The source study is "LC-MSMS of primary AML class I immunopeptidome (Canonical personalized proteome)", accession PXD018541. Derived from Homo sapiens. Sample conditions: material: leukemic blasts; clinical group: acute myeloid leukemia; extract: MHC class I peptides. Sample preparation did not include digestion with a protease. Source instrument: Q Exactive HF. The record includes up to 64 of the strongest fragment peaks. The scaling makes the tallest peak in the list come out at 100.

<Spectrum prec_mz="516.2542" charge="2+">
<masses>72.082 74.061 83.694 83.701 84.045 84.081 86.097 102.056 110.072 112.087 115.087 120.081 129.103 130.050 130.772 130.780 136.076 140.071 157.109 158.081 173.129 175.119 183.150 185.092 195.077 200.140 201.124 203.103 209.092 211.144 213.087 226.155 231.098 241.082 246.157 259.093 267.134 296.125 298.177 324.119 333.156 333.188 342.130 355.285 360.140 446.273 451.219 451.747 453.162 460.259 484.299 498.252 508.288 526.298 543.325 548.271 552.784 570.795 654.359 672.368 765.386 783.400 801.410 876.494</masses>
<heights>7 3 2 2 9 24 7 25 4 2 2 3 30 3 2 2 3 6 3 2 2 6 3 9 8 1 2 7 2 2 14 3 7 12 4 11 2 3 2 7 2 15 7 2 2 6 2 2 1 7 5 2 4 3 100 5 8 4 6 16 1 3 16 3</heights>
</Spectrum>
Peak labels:
mz,ion
175.119,y1 +R
246.157,y2 +A
333.188,y3 +S
446.273,y4 +L
543.325,y5 +P
672.368,y6 +E
801.410,y7 +E
231.098,b2 +ET
360.140,b3 +E
157.109,y1-H2O
526.298,y5-NH3
654.359,y6-H2O
783.400,y7-H2O
213.087,b2-H2O
342.130,b3-H2O
102.056,a1
203.103,a2
173.129,int LS-CO
183.150,int PL-CO
201.124,int LS
211.144,int PL
241.082,int EE-H2O
259.093,int EE
298.177,int PLS
74.061,Imm-T
84.045,Imm-E-H2O
86.097,Imm-L/I
112.087,Imm-R-NH3
Putative IDs:
1. ETEEPLSAR | confident, 99%
Mods: none
Calculated mass: 1030.4931 Da
Precursor mass error: +0.7 ppm
Share of listed intensity explained: 63%
Cleavages seen: 7 of 8
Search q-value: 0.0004
Protein's organism: Homo sapiens
Precursor neutral mass: 1030.494 Da
Stretches of unproven order: E1-T2